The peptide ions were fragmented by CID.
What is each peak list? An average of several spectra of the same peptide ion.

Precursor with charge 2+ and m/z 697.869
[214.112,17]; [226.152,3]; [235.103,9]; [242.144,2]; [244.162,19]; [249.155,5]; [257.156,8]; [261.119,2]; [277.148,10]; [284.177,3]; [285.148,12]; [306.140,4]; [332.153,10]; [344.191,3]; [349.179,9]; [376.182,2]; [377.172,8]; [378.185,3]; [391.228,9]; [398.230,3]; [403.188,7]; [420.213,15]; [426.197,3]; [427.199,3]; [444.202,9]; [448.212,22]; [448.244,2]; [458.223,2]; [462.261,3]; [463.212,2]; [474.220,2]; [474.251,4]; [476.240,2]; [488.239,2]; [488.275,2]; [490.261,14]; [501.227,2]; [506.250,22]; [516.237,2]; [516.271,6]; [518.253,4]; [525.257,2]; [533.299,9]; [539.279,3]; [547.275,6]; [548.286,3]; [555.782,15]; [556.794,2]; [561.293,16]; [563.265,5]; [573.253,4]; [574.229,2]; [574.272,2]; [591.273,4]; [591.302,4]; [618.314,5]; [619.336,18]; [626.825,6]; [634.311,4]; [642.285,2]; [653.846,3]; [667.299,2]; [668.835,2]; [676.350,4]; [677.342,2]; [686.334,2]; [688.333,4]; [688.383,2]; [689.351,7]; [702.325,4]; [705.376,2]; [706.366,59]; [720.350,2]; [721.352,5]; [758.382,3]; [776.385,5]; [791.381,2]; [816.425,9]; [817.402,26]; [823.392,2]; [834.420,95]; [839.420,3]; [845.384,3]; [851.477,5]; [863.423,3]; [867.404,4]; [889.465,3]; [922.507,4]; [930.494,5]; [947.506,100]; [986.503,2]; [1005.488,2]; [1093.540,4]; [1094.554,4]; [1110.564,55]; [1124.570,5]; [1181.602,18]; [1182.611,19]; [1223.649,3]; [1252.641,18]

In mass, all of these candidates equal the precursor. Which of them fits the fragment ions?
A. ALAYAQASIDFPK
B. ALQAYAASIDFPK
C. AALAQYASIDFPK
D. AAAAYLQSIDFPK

AAAAYLQSIDFPK (D).

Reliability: confident
Matched peaks: 947.506 = y8, 834.420 = y7, 706.366 = y6, 1110.564 = y9, 817.402 = y7-NH3, 506.250 = y4, 448.212 = b5, 1182.611 = y10 M+1, 244.162 = y2, 1181.602 = y10, 619.336 = y5, 1252.641 = y11, 214.112 = b3, 561.293 = b6, 420.213 = a5, 555.782 = y9++, 285.148 = b4, 277.148 = internal YL, 533.299 = a6, 391.228 = y3, 235.103 = internal AY, 444.202 = internal QSID, 816.425 = y7-H2O, 377.172 = internal AAAY, 257.156 = a4, 689.351 = b7, 626.825 = y11++, 547.275 = y9-NH3++, 618.314 = y11-NH3++, 249.155 = internal YL-CO, 776.385 = b8, 306.140 = internal AAY, 474.251 = y8++, 1094.554 = y9-NH3 M+1, 591.302 = y10++, 1093.540 = y9-NH3, 758.382 = b8-H2O, 889.465 = b9, 226.152 = y2-H2O, 463.212 = internal SIDF, 488.239 = y4-H2O, 476.240 = internal AYLQ, 242.144 = internal LQ, 376.182 = internal IDF